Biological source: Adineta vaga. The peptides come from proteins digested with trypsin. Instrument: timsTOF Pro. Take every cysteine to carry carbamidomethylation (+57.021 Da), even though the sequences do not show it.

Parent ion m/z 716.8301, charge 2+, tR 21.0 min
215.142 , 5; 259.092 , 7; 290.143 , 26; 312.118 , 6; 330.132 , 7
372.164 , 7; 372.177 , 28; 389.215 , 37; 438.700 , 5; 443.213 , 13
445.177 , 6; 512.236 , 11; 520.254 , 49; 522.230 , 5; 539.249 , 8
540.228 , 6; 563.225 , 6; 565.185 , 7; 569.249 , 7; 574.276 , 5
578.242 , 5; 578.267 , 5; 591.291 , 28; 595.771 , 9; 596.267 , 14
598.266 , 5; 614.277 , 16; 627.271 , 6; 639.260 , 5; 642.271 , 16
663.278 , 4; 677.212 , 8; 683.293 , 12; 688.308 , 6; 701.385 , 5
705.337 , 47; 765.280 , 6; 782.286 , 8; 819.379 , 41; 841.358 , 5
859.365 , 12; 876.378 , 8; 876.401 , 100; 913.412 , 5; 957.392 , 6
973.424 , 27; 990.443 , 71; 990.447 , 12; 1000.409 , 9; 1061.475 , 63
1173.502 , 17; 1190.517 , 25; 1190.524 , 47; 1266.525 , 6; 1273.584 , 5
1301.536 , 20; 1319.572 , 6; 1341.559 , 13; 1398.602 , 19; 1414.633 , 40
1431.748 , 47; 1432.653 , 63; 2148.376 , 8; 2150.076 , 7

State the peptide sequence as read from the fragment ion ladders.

Neutral precursor mass: 1431.646 Da, from m/z 716.8301 at charge 2+.

y ladder (C-terminus first), start = water + proton (19.018):
y2 290.143: +271.125 = a gap consistent with D + R
y3 389.215: +99.072 = V
y4 520.254: +131.039 = M
y5 591.291: +71.037 = A
y6 705.337: +114.046 = N
y7 819.379: +114.042 = N
y8 876.401: +57.022 = G
y9 990.443: +114.042 = N
y10 1061.475: +71.032 = A
y11 1190.524: +129.049 = E
y12 1319.572: +129.048 = E
From the final y ion to the whole peptide (MH+): 113.08 = L/I

b ions in order from the N-terminus, measured from a proton (1.007):
b? 372.177: +371.170 = a gap that this step does not resolve
b? 443.213: +71.036 = A
b? 614.277: +171.064 = a gap consistent with G + N
b? 913.412: +299.135 = a gap that this step does not resolve

Together the steps give LEEANGNNAMV{271.125}, with each open stretch written as its mass. Leu and Ile weigh the same, so both are written L.

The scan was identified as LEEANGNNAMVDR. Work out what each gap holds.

271.125: DR, 271.128 by calculation
The whole peptide comes to 1431.641 Da, against 1431.646 measured.

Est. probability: 99%
Interpreted peaks: y2 at 290.143, y3 at 389.215, y4 at 520.254, y5 at 591.291, y6 at 705.337, y7 at 819.379, y8 at 876.401, y8++ at 438.700, y9 at 990.443, y10 at 1061.475, y11 at 1190.524, y11++ at 595.771, y12 at 1319.572, b3 at 372.177, b4 at 443.213, b6 at 614.277, b9 at 913.412, y5-NH3 at 574.276, y6-NH3 at 688.308, y8-NH3 at 859.365, y9-NH3 at 973.424, y10-H2O++ at 522.230, y11-NH3 at 1173.502, y12-H2O at 1301.536, b5-H2O at 539.249, b5-NH3 at 540.228, b6-H2O at 596.267, a2 at 215.142, prec at 1432.653, internal-EE at 259.092, internal-EEA-H2O at 312.118, internal-EEA at 330.132